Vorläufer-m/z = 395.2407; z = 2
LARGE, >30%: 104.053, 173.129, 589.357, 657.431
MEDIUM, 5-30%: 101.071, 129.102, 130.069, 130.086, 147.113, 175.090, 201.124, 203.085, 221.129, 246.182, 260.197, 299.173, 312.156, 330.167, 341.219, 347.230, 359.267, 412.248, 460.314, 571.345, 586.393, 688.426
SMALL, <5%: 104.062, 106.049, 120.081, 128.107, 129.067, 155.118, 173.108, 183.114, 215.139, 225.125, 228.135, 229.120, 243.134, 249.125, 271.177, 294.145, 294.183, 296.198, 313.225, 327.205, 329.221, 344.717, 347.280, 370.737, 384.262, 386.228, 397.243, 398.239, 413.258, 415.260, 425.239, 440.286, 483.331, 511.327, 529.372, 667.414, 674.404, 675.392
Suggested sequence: TVEISIK (0.99)
Modified residues: none
Protein: Uncharacterized protein (MMP0292, Q6M0H8)
Location: 29-35
Species: Methanococcus maripaludis
Residues the ladder does not order: none
Interpreted peaks:
y1-H2O	129.102
y1-NH3	130.086
y1	147.113
a2	173.129
b2-H2O	183.114
b2	201.124
internal EI-CO	215.139
internal EI-H2O	225.125
internal VE	229.120
internal EI	243.134
y2	260.197
b3-H2O	312.156
y3-H2O	329.221
b3	330.167
y6^2	344.717
y3	347.230
b4-H2O	425.239
y4	460.314
y5-H2O	571.345
y5	589.357
y6	688.426

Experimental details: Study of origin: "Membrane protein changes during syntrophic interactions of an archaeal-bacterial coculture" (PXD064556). Species in the dataset: Nitratidesulfovibrio vulgaris str. Hildenborough and Methanococcus maripaludis S2. Sample details: treatment: monoculture; material: whole cells; medium: CCMA medium, anaerobic, 37 °C; time: stationary phase. The digest was prepared with trypsin. The instrument in this experiment was Orbitrap Exploris 480; ions were fragmented by HCD.